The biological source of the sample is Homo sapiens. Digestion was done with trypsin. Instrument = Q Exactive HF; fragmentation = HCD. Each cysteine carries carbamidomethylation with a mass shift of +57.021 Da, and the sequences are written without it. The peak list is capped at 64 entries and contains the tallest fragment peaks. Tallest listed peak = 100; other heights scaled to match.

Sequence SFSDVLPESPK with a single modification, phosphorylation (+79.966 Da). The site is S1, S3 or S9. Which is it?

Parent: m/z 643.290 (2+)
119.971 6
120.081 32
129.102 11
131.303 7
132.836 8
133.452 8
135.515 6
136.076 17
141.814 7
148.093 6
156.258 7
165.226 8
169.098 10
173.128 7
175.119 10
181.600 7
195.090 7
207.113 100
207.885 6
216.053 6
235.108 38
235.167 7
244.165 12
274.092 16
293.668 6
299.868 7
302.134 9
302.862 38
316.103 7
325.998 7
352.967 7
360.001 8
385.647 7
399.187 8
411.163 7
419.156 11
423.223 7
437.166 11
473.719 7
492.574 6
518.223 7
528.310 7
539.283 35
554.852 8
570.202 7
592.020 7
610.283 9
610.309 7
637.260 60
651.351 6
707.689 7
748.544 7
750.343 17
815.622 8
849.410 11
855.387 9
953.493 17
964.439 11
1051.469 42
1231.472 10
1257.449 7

The signal assigned to y5 at 637.260, y6 at 750.343 and y7 at 849.410 is compatible with S9 and not with S3. b2 at 235.108, y5 at 637.260 and y9 at 1051.469 will fit S9 but will not fit S1. Answer: S9 (SFSDVLPES(ph)PK).

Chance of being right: 0.99
Fragment ions:
120.081 → imm(F)
129.102 → y1-18
207.113 → a2
235.108 → b2
244.165 → y2
302.134 → int(SDV)
411.163 → y3
419.156 → b4-18
437.166 → b4
473.719 → y8-18^2+
518.223 → b5-18
539.283 → y5-98
637.260 → y5
750.343 → y6
849.410 → y7
953.493 → y9-98
964.439 → y8
1051.469 → y9